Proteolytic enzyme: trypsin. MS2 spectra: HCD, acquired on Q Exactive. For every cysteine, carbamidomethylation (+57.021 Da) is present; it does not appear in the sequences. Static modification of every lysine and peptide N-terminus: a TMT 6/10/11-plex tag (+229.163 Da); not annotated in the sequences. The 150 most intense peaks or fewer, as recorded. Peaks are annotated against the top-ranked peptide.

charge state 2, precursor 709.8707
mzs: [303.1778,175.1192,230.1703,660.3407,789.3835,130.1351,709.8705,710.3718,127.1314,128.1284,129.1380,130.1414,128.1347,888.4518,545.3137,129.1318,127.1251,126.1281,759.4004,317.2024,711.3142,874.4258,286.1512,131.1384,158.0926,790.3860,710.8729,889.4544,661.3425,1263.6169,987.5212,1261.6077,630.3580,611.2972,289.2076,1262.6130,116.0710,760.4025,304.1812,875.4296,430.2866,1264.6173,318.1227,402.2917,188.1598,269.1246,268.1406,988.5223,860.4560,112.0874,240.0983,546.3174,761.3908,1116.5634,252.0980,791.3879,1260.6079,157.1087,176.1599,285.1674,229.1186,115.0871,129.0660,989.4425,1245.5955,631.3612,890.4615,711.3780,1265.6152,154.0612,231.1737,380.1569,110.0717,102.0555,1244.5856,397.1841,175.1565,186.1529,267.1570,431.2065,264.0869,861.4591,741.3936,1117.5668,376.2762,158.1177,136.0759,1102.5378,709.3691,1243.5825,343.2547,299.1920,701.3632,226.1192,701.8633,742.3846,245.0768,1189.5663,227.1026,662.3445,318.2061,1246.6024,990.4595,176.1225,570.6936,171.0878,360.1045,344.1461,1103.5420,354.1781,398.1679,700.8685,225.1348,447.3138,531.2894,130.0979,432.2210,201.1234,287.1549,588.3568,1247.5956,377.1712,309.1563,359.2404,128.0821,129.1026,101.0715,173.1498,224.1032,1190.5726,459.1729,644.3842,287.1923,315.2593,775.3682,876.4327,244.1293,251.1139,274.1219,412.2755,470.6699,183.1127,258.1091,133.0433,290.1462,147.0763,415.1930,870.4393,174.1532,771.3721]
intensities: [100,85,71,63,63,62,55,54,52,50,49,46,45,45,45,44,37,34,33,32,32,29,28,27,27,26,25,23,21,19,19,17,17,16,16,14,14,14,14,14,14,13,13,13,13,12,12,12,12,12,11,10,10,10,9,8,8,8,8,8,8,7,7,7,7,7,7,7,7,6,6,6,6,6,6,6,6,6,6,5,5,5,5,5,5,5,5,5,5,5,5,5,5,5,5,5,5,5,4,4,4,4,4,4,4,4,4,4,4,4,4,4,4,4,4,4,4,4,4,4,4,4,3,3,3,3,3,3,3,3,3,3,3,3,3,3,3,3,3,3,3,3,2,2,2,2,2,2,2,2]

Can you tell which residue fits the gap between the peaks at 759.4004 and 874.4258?
Taking the difference yields 115.0254, in agreement with aspartate (D), residue mass 115.0269.

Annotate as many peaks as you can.
175.1192 = y1, 303.1778 = y2, 432.2210 = y3, 531.2894 = y4, 630.3580 = y5, 759.4004 = y6, 874.4258 = y7, 1102.5378 = y9, 317.2024 = b1, 430.2866 = b2, 545.3137 = b3, 660.3407 = b4, 789.3835 = b5, 888.4518 = b6, 987.5212 = b7, 1116.5634 = b8, 157.1087 = y1-H2O, 158.0926 = y1-NH3, 285.1674 = y2-H2O, 286.1512 = y2-NH3, 415.1930 = y3-NH3, 741.3936 = y6-H2O, 412.2755 = b2-H2O, 771.3721 = b5-H2O, 870.4393 = b6-H2O, 289.2076 = a1, 402.2917 = a2, 761.3908 = a5, 860.4560 = a6, 700.8685 = precursor-H2O²⁺, 701.3632 = precursor-NH3²⁺, 709.8705 = precursor²⁺, 201.1234 = int(ID-CO), 229.1186 = int(ID), 240.0983 = int(EQ-H2O), 245.0768 = int(DE), 258.1091 = int(EQ), 344.1461 = int(IDD), 360.1045 = int(DDE), 459.1729 = int(DDEV), 101.0715 = Q immonium, 102.0555 = E immonium, 112.0874 = R-NH3 immonium, 230.1703 = intact tag, 126.1281 = tag reporter, 127.1251 = tag reporter, 127.1314 = tag reporter, 128.1284 = tag reporter, 128.1347 = tag reporter, 129.1318 = tag reporter, 129.1380 = tag reporter, 130.1351 = tag reporter, 130.1414 = tag reporter, 131.1384 = tag reporter, 176.1225 = y1 13C, 231.1737 = intact tag 13C, 287.1549 = y2-NH3 13C, 304.1812 = y2 13C, 318.2061 = b1 13C, 546.3174 = b3 13C, 631.3612 = y5 13C, 661.3425 = b4 13C, 662.3445 = b4 13C2, 701.8633 = precursor-NH3²⁺ 13C, 710.3718 = precursor²⁺ 13C, 710.8729 = precursor²⁺ 13C2, 711.3780 = precursor²⁺ 13C3, 760.4025 = y6 13C, 790.3860 = b5 13C, 791.3879 = b5 13C2, 861.4591 = a6 13C, 875.4296 = y7 13C, 876.4327 = y7 13C2, 889.4544 = b6 13C, 890.4615 = b6 13C2, 988.5223 = b7 13C, 1103.5420 = y9 13C, 1117.5668 = b8 13C

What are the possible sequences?
* SIDDEVVEQR, near certain